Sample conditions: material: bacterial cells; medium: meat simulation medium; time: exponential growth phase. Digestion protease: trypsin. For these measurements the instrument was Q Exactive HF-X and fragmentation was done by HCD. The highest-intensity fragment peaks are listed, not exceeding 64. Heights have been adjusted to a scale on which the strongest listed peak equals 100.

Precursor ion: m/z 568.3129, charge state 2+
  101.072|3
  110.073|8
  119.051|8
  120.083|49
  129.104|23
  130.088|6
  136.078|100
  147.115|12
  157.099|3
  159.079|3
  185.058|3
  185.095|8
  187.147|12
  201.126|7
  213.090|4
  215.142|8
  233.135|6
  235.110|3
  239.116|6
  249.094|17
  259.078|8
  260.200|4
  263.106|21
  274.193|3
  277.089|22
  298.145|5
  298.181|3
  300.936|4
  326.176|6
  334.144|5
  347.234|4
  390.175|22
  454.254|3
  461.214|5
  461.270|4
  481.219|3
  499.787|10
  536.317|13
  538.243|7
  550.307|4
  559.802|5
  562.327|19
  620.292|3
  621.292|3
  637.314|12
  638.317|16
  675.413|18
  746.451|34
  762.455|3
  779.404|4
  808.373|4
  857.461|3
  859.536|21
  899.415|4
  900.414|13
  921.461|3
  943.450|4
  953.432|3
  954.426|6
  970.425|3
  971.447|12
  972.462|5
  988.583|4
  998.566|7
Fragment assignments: [(147.12, "y1"), (260.20, "y2"), (347.23, "y3"), (562.33, "y5"), (675.41, "y6"), (746.45, "y7"), (859.54, "y8"), (988.58, "y9"), (277.09, "b2"), (390.18, "b3"), (461.21, "b4"), (129.10, "y1-H2O"), (130.09, "y1-NH3"), (213.09, "b2-CH4SO"), (259.08, "b2-H2O"), (326.18, "b3-CH4SO"), (249.09, "a2"), (536.32, "prec-CH4SO++"), (559.80, "prec-NH3++")]
Likeliest peptide: M(ox)ELAITNSLK 99%
Intensity explained: 38% | Bond coverage: 8 of 9 | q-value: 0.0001 | Protein: Aldo/keto reductase (RAK27_15560, A0AAW9K955) | Residues the ladder does not order: T6-N7